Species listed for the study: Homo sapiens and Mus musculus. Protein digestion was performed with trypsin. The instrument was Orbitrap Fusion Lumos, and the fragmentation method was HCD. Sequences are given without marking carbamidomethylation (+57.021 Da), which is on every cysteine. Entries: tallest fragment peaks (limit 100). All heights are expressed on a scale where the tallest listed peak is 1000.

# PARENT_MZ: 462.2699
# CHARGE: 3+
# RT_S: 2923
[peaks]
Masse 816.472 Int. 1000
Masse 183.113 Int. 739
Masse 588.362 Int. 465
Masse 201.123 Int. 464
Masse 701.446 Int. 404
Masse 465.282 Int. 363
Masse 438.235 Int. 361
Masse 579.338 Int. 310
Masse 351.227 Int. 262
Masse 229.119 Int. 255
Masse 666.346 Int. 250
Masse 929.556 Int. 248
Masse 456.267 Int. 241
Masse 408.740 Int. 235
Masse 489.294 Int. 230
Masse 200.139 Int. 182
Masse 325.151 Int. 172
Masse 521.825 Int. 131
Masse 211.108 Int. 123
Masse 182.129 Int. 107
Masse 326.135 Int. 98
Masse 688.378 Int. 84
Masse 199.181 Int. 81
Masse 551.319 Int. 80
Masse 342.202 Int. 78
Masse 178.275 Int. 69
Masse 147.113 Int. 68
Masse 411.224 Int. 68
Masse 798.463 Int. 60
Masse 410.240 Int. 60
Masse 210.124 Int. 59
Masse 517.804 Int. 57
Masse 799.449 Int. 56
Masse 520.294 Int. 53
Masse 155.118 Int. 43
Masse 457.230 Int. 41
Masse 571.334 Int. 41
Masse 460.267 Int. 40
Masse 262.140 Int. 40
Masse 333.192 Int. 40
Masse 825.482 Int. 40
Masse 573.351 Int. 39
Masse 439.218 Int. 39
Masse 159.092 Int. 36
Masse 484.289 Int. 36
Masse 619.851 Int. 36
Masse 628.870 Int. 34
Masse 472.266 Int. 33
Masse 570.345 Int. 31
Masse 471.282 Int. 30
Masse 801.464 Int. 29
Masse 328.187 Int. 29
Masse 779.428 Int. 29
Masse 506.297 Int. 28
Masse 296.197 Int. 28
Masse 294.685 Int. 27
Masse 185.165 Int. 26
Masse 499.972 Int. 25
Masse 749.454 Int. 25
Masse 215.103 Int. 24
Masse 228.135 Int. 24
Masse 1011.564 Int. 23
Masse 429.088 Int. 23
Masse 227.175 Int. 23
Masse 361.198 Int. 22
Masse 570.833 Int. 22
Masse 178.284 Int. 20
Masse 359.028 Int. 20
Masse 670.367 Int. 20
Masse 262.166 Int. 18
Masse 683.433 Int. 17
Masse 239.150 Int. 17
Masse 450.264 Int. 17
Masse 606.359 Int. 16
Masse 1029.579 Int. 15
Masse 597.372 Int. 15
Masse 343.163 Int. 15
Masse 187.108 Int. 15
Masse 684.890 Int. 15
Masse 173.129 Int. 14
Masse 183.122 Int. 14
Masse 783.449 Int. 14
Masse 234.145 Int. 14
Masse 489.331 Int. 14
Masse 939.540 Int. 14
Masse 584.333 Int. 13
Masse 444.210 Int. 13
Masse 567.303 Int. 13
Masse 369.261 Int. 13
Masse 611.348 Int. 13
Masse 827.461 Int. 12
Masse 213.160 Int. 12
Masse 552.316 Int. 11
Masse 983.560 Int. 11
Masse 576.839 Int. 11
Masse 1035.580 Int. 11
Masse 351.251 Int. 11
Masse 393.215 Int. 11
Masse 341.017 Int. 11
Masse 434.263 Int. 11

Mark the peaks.
  147.113 y1
  333.192 y2
  489.294 y3
  588.362 y4
  294.685 y4^2+
  701.446 y5
  351.227 y5^2+
  816.472 y6
  408.740 y6^2+
  929.556 y7
  465.282 y7^2+
  521.825 y8^2+
  579.338 y9^2+
  628.870 y10^2+
  228.135 b2
  343.163 b3
  619.851 b10^2+
  471.282 y3-18
  472.266 y3-17
  571.334 y4-17
  798.463 y6-18
  799.449 y6-17
  210.124 b2-18
  211.108 b2-17
  325.151 b3-18
  326.135 b3-17
  438.235 b4-18
  439.218 b4-17
  551.319 b5-18
  666.346 b6-18
  779.428 b7-18
  1035.580 b9-17
  517.804 b9-18^2+
  200.139 a2
  456.267 precursor-18^3+
  185.165 int(LV-28)
  187.108 int(VD-28)
  199.181 int(LI-28)
  201.123 int(DL-28)
  213.160 int(LV)
  215.103 int(VD)
  227.175 int(LI)
  229.119 int(DL)
  328.187 int(VDL)
  342.202 int(DLI)
  369.261 int(LVR)
  457.230 int(DLID)
  484.289 int(DLVR)
  159.092 immonium W

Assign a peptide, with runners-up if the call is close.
{"QVDLIDLVRWK": "very high"}

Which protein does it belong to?
General transcription factor 3C polypeptide 4 (GTF3C4, Q9UKN8, Homo sapiens), residues 536 to 546; it is shared, with other genes numbering 1.

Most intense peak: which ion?
mz=816.472; ion=y6; description=the last 6 residues (DLVRWK), charge 1+

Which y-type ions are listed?
y1, y2, y3, y4, y5, y6, y7, y8, y9 and y10.